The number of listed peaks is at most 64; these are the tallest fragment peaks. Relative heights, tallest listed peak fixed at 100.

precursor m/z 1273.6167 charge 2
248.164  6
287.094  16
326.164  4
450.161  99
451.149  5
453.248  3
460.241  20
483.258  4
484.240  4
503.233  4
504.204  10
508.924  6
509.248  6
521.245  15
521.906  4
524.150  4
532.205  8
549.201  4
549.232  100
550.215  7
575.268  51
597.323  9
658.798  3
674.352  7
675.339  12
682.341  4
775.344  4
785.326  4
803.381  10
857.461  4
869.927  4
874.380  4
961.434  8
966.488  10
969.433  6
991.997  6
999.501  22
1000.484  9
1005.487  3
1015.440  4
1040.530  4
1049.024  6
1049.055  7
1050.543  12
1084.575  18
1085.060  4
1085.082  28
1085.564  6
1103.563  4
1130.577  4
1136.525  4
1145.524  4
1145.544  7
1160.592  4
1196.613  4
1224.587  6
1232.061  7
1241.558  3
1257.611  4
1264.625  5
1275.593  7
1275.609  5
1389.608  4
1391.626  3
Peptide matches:
1) [Carbamidomethyl]-DNYVPEVSALDQEIIEVDPDTK (low, 40%)
Precursor neutral mass: 2545.219 Da
Annotation:
248.164  6 = y(2)
287.094  16 = b(2)
326.164  4 = unassigned
450.161  99 = b(3)
451.149  5 = unassigned
453.248  3 = unassigned
460.241  20 = y(4)
483.258  4 = unassigned
484.240  4 = internal PEVSA
503.233  4 = unassigned
504.204  10 = unassigned
508.924  6 = unassigned
509.248  6 = unassigned
521.245  15 = unassigned
521.906  4 = unassigned
524.150  4 = unassigned
532.205  8 = b(4)-17
549.201  4 = unassigned
549.232  100 = b(4)
550.215  7 = unassigned
575.268  51 = y(5)
597.323  9 = internal PEVSAL
658.798  3 = unassigned
674.352  7 = unassigned
675.339  12 = unassigned
682.341  4 = unassigned
775.344  4 = unassigned
785.326  4 = unassigned
803.381  10 = y(7)
857.461  4 = unassigned
869.927  4 = unassigned
874.380  4 = b(7)
961.434  8 = b(8)
966.488  10 = unassigned
969.433  6 = unassigned
991.997  6 = unassigned
999.501  22 = y(18)^2
1000.484  9 = unassigned
1005.487  3 = unassigned
1015.440  4 = b(9)-17
1040.530  4 = y(19)-17^2
1049.024  6 = y(19)^2
1049.055  7 = unassigned
1050.543  12 = unassigned
1084.575  18 = unassigned
1085.060  4 = unassigned
1085.082  28 = unassigned
1085.564  6 = unassigned
1103.563  4 = unassigned
1130.577  4 = y(20)^2
1136.525  4 = unassigned
1145.524  4 = unassigned
1145.544  7 = b(10)
1160.592  4 = unassigned
1196.613  4 = unassigned
1224.587  6 = unassigned
1232.061  7 = unassigned
1241.558  3 = unassigned
1257.611  4 = unassigned
1264.625  5 = p-18^2
1275.593  7 = unassigned
1275.609  5 = unassigned
1389.608  4 = unassigned
1391.626  3 = unassigned

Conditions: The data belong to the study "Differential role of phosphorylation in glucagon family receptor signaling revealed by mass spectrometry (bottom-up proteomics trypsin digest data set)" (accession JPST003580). Taxonomy: Homo sapiens. Conditions of this sample: strain: FreeStyle 293-F; material: cells; treatment: biotinylated GCGR antagonist; dose: 1 µM; time: 10 min. Digestion enzyme: trypsin.